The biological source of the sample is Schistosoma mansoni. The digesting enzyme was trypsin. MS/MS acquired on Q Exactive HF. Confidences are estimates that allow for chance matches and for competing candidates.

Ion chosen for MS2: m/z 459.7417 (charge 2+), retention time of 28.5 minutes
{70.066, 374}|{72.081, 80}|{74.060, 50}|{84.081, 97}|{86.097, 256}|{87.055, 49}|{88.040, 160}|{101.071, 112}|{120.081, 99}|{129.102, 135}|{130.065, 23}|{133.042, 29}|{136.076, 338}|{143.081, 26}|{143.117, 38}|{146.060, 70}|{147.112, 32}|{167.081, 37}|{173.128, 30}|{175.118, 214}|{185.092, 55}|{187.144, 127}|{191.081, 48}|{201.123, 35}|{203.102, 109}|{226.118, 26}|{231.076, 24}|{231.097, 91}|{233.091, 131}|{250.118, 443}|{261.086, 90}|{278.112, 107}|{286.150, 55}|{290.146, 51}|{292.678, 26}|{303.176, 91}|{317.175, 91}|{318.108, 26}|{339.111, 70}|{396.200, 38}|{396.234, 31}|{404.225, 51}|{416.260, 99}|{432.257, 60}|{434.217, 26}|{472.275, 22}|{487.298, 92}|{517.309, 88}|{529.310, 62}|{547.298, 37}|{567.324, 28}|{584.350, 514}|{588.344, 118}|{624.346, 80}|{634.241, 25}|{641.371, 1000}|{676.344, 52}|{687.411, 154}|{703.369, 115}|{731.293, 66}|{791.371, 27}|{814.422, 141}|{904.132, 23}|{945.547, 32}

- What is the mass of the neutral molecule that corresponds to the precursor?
  917.469 Da, where the mass equals 2 times (m/z − 1.00728).

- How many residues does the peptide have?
  Residues: 8.

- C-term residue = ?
  R (arginine).

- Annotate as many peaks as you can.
  175.118: y1+
303.176: y2+
416.260: y3+
487.298: y4+
584.350: y5+
292.678: y5++
641.371: y6+
278.112: b2+
286.150: y2-NH3+
567.324: y5-NH3+
624.346: y6-NH3+
261.086: b2-NH3+
318.108: b3-NH3+
87.055: a1+
250.118: a2+
226.118: internal GPA
70.066: imm(P)
86.097: imm(L/I)
101.071: imm(Q)
136.076: imm(Y)

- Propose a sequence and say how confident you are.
  NYGPAIQR
Confidence: secure, 99%
Next best: nothing close

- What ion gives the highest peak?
  Peak m/z 641.371 -> y6+: the last 6 residues (GPAIQR), charge 1+.

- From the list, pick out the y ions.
  y1, y2, y3, y4, y5 and y6.

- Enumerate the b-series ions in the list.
  b2.